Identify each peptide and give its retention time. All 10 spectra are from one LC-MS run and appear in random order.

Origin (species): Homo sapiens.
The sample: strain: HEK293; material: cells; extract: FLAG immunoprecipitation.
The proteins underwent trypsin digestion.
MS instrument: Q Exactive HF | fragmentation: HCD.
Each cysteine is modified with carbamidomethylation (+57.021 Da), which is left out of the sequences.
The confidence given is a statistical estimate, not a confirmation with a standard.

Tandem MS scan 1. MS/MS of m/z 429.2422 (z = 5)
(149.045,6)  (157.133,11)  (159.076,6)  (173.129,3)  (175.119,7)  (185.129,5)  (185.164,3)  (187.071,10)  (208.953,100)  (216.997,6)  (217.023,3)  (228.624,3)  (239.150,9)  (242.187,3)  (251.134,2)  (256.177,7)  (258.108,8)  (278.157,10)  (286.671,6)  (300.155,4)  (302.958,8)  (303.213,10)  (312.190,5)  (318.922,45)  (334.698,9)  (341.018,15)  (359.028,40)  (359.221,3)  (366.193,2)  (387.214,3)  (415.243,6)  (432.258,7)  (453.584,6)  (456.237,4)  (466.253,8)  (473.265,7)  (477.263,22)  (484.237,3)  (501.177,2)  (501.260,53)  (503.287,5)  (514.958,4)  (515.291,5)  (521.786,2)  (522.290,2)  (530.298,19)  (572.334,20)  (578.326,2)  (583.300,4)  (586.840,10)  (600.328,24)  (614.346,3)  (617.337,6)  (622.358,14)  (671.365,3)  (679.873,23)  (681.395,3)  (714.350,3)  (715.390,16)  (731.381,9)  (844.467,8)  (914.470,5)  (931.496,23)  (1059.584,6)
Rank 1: VRMNVLADALKSINNAEKR (confidence 0.99)
Marked peaks: 157.133: int. LA-CO, 159.076: int. AD-CO, 175.119: y1+, 185.129: int. LA, 187.071: int. AD, 239.150: b2-NH3+, 242.187: int. LK, 251.134: b4++, 256.177: b2+, 258.108: int. ADA, 300.155: int. LAD, 303.213: y2+, 359.221: a3+, 366.193: y6++, 387.214: b3+, 415.243: y11+++, 432.258: y3+, 453.584: y12+++, 466.253: y8++, 473.265: a4+, 477.263: y13+++, 484.237: b4-NH3+, 501.260: b4+, 503.287: y4+, 514.958: y14+++, 515.291: y14+++ iso1, 521.786: y9-NH3++, 522.290: y9-NH3++ iso1, 530.298: y9++, 572.334: a5+, 578.326: y10-NH3++, 583.300: b5-NH3+, 586.840: y10++, 600.328: b5+, 617.337: y5+, 622.358: y11++, 671.365: y12-NH3++, 679.873: y12++, 714.350: y6-NH3+, 715.390: y13++, 731.381: y6+, 844.467: y7+, 914.470: y8-NH3+, 931.496: y8+, 1059.584: y9+
Elution time: 62.8 minutes

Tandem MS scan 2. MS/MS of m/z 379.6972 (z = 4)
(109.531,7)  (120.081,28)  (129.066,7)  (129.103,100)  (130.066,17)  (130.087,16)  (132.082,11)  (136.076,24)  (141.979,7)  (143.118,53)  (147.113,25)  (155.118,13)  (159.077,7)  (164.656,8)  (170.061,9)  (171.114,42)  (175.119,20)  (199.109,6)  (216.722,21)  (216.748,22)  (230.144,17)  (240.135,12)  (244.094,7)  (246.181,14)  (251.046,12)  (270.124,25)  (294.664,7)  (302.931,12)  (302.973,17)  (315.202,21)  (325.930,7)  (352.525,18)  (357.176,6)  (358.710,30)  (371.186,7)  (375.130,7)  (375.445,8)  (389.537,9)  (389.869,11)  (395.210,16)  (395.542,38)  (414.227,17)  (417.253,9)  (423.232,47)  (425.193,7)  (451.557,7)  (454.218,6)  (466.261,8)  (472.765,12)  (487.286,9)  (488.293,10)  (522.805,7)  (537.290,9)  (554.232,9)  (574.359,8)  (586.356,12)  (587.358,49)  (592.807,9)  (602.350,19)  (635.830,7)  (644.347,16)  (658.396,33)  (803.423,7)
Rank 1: QWQEVEKEQRR (confidence 0.99)
Marked peaks: 175.119: y1+, 230.144: y3++, 294.664: y4++, 358.710: y5++, 375.445: prec-NH3++++, 414.227: y6-H2O++, 423.232: y6++, 425.193: b3-H2O+, 472.765: y7++, 537.290: y8++, 554.232: b4-H2O+, 592.807: y9-NH3++
Elution time: 32.7 minutes

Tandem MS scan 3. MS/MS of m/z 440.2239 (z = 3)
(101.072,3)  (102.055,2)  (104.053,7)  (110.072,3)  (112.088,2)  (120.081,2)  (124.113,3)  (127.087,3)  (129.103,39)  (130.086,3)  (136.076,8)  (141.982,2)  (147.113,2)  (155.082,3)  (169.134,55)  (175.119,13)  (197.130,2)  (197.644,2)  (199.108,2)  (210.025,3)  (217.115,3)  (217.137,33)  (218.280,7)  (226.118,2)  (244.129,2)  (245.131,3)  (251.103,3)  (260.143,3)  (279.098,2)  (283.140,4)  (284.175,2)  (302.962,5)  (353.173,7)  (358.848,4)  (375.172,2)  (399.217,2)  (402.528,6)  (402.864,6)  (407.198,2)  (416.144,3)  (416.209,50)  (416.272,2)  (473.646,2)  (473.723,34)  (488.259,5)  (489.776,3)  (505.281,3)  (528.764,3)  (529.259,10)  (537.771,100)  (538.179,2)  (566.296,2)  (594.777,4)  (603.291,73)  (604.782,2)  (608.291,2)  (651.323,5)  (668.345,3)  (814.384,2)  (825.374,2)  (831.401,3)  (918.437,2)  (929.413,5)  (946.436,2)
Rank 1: LMKDYYSSRR (confidence 0.99)
Marked peaks: 104.053: imm. M, 112.088: imm. R-NH3, 136.076: imm. Y, 175.119: y1+, 217.137: a2+, 244.129: int. KD, 245.131: b2+, 251.103: int. YS, 260.143: int. MK, 279.098: int. DY, 358.848: y8+++, 375.172: int. MKD, 402.528: y9+++, 402.864: y9+++ iso1, 407.198: y6-H2O++, 416.209: y6++, 473.723: y7++, 488.259: b4+, 505.281: y4+, 528.764: y8-H2O++, 529.259: y8-NH3++, 537.771: y8++, 594.777: y9-NH3++, 603.291: y9++, 651.323: b5+, 668.345: y5+, 814.384: b6+, 831.401: y6+, 929.413: y7-NH3+, 946.436: y7+
Elution time: 33.4 minutes

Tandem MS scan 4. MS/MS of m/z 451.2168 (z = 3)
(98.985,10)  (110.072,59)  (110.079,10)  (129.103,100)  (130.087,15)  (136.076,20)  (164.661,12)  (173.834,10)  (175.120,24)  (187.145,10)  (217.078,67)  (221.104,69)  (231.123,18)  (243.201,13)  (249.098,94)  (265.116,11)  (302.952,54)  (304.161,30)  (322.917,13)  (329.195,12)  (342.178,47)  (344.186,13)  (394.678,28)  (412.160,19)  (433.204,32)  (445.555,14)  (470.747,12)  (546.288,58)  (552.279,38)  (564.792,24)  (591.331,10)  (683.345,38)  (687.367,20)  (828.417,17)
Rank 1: [Gln->pyro-Glu]-QHYEKHLEER (confidence 0.99)
Marked peaks: 110.072: imm. H, 136.076: imm. Y, 175.120: y1+, 221.104: a2+, 249.098: b2+, 304.161: y2+, 342.178: y5++, 394.678: b6-H2O++, 412.160: b3+, 433.204: y3+, 470.747: y7++, 546.288: y4+, 552.279: y8++, 683.345: y5+
Elution time: 32.0 minutes

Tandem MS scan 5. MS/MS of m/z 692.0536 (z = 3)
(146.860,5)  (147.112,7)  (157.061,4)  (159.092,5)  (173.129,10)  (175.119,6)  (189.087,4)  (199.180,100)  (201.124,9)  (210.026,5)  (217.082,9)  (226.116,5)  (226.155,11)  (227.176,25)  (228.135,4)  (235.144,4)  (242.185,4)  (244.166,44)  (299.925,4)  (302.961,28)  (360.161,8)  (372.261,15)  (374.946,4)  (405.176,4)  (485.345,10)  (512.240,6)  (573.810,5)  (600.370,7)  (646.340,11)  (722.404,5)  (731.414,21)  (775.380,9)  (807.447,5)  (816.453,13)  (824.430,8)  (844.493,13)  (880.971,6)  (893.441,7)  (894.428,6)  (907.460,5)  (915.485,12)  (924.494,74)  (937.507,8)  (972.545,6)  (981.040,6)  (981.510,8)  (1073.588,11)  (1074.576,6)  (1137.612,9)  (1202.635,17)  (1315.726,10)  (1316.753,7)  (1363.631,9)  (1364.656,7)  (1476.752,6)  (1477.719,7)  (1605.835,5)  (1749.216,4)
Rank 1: IISETSKIETQIMDIKPK (confidence 0.99)
Marked peaks: 147.112: y1+, 173.129: int. IS-CO, 189.087: int. TS, 199.180: a2+, 201.124: int. IS, 217.082: int. SE, 226.155: y2-H2O+, 227.176: b2+, 242.185: int. KI, 244.166: y2+, 360.161: int. IMD, 372.261: y3+, 485.345: y4+, 600.370: y5+, 722.404: y12++, 731.414: y6+, 807.447: y14-H2O++, 816.453: y14++, 844.493: y7+, 880.971: y15++, 915.485: y16-H2O++, 924.494: y16++, 972.545: y8+, 981.040: y17++, 1073.588: y9+, 1202.635: y10+, 1315.726: y11+
Elution time: 60.9 minutes

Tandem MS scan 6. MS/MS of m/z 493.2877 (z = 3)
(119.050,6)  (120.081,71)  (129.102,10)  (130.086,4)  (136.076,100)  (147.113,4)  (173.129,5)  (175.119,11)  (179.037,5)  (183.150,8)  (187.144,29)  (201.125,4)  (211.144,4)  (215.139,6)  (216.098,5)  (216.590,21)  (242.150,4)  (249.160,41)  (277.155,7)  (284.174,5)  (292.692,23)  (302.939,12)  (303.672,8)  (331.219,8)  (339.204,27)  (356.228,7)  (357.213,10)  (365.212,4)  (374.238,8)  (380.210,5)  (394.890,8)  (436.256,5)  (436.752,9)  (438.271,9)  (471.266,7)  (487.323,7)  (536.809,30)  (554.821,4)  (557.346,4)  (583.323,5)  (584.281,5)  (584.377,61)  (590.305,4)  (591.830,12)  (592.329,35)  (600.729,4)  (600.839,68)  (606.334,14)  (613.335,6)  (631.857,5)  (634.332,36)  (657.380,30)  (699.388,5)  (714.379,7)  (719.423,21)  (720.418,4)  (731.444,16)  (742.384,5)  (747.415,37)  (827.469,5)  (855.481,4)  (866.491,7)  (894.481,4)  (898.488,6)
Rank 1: GRGVTYLFPIQVK (confidence 0.99)
Marked peaks: 120.081: imm. F, 129.102: y1-H2O+, 130.086: y1-NH3+, 136.076: imm. Y, 147.113: y1+, 173.129: int. VT-CO, 183.150: int. PI-CO, 201.125: int. VT, 211.144: int. PI, 242.150: int. IQ, 249.160: int. YL-CO, 277.155: int. YL, 284.174: y5-NH3++, 292.692: y5++, 339.204: int. PIQ, 356.228: y3-H2O+, 357.213: y3-NH3+, 374.238: y3+, 438.271: int. PIQV, 471.266: b5+, 487.323: y4+, 554.821: y9++, 584.377: y5+, 606.334: a6+, 634.332: b6+, 657.380: b12-H2O++, 719.423: a7+, 731.444: y6+, 747.415: b7+, 866.491: a8+, 894.481: b8+
Elution time: 63.7 minutes

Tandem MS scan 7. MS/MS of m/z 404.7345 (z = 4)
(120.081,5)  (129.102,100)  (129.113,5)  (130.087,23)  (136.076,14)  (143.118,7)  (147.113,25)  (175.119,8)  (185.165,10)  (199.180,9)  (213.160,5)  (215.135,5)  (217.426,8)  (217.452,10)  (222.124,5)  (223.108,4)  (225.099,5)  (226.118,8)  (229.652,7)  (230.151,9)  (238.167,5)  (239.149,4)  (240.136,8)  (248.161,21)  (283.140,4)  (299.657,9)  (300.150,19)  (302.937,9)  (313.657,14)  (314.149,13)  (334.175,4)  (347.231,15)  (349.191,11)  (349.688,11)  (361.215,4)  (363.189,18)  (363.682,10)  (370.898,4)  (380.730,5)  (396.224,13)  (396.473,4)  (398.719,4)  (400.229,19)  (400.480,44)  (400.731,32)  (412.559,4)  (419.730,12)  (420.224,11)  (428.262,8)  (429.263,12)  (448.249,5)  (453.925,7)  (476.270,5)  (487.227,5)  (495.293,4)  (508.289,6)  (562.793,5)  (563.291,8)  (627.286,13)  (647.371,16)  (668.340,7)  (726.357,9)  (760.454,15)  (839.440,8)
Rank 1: QKYSHVILGDKVTK (confidence 0.99)
Marked peaks: 120.081: b2-H2O++, 129.102: y1-H2O+, 130.087: y1-NH3+, 136.076: imm. Y, 147.113: y1+, 185.165: int. VI-CO, 213.160: int. VI, 225.099: int. SH, 229.652: y4-NH3++, 230.151: y2-H2O+, 238.167: y4++, 239.149: b2-H2O+, 240.136: b2-NH3+, 248.161: y2+, 313.657: b5-H2O++, 314.149: b5-NH3++, 347.231: y3+, 363.189: b6-H2O++, 363.682: b6-NH3++, 380.730: y7++, 400.229: prec-H2O++++, 400.480: prec-NH3++++, 400.731: prec-NH3++++ iso1, 419.730: b7-H2O++, 420.224: b3+, 428.262: y8-H2O++, 453.925: y12+++, 476.270: b8-H2O++, 487.227: int. YSHV, 562.793: b10-NH3++, 627.286: b5-NH3+, 647.371: y6+, 726.357: b6-NH3+, 760.454: y7+, 839.440: b7-NH3+
Elution time: 35.8 minutes

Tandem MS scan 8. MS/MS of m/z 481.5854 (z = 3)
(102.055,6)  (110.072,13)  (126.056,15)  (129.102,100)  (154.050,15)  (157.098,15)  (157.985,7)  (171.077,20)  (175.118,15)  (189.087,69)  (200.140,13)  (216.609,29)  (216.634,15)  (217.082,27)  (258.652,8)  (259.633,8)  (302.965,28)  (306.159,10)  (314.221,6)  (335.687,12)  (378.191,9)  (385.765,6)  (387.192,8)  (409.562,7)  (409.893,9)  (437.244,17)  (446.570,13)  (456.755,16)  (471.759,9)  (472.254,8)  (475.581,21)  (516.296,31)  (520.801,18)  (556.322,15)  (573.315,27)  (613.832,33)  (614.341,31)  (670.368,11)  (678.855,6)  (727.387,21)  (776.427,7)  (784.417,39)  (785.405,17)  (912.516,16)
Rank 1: SEDAKKGPNPLMR (confidence 0.99)
Marked peaks: 102.055: imm. E, 175.118: y1+, 189.087: a2+, 200.140: int. AK, 217.082: b2+, 258.652: y4++, 306.159: y2+, 409.562: y11+++, 409.893: y11+++ iso1, 456.755: y8++, 475.581: prec-H2O+++, 516.296: y4+, 520.801: y9++, 556.322: y10++, 613.832: y11++, 727.387: y6+, 784.417: y7+, 912.516: y8+
Elution time: 33.6 minutes

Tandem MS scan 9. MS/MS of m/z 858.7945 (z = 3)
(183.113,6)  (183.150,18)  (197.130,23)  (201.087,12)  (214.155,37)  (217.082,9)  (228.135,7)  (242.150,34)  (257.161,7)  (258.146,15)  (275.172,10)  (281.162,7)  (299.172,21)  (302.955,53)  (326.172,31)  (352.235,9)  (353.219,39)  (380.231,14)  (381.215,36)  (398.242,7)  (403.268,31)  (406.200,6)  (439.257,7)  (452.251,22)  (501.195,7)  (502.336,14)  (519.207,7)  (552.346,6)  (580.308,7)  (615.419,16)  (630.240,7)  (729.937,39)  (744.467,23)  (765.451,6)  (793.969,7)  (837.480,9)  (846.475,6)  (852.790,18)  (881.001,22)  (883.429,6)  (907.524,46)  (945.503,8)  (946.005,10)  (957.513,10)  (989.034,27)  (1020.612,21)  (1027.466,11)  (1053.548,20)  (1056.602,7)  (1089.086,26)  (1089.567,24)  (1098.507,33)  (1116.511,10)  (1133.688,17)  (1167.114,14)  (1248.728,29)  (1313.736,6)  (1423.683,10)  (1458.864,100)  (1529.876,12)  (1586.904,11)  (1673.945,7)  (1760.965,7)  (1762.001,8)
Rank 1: QLGVAESESSGAPIDLLYELVKQK (confidence 0.99)
Marked peaks: 201.087: int. AE, 214.155: a2+, 217.082: int. ES, 228.135: int. GVA, 242.150: b2+, 257.161: y2-H2O+, 258.146: y2-NH3+, 275.172: y2+, 281.162: b3-H2O+, 299.172: b3+, 326.172: int. PID, 380.231: b4-H2O+, 381.215: b4-NH3+, 398.242: b4+, 403.268: y3+, 406.200: int. LYE, 439.257: int. PIDL, 452.251: b5-NH3+, 502.336: y4+, 580.308: b6-H2O+, 615.419: y5+, 729.937: y12++, 744.467: y6+, 765.451: y13++, 793.969: y14++, 837.480: y15++, 852.790: prec-H2O+++, 881.001: y16++, 883.429: b9-H2O+, 907.524: y7+, 945.503: y17++, 946.005: y17++ iso1, 989.034: y18++, 1020.612: y8+, 1027.466: b11-H2O+, 1053.548: y19++, 1089.086: y20++, 1098.507: b12-H2O+, 1116.511: b12+, 1133.688: y9+, 1167.114: y22++, 1248.728: y10+, 1423.683: b15-H2O+, 1458.864: y12+, 1529.876: y13+, 1586.904: y14+, 1673.945: y15+, 1760.965: y16+
Elution time: 75.3 minutes

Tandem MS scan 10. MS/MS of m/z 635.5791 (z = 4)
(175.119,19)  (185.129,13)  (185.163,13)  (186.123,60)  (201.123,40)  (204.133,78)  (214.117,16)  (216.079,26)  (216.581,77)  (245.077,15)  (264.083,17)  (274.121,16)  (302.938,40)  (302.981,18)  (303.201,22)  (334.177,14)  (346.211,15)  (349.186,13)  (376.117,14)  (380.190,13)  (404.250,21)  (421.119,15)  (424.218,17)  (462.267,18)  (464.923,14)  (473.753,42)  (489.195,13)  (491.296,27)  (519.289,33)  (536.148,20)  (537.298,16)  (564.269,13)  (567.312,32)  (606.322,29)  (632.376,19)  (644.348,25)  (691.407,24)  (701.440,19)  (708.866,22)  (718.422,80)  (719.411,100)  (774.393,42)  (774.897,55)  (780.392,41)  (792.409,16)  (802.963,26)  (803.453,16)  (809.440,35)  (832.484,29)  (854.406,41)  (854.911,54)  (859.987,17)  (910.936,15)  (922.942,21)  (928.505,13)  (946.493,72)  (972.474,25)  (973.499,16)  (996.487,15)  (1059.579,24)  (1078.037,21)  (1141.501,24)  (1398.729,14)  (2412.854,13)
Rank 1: SLGKYGIICMEDLIHEIYTVGK (confidence 0.99)
Marked peaks: 186.123: y2-H2O+, 201.123: b2+, 204.133: y2+, 245.077: int. ED, 274.121: int. IC, 303.201: y3+, 334.177: int. YGI, 349.186: int. GKY, 376.117: int. MED, 380.190: int. IHE, 404.250: y4+, 421.119: int. CME, 462.267: int. LGKY, 473.753: y8++, 536.148: int. CMED, 567.312: y5+, 606.322: b6+, 644.348: y11++, 691.407: a7+, 708.866: y12++, 719.411: b7+, 774.393: y13++, 774.897: y13++ iso1, 780.392: y20+++, 792.409: y7-NH3+, 809.440: y7+, 832.484: b8+, 854.406: y14++, 854.911: y14++ iso1, 910.936: y15++, 946.493: y8+, 1059.579: y9+, 1398.729: y12-H2O+
Elution time: 75.6 minutes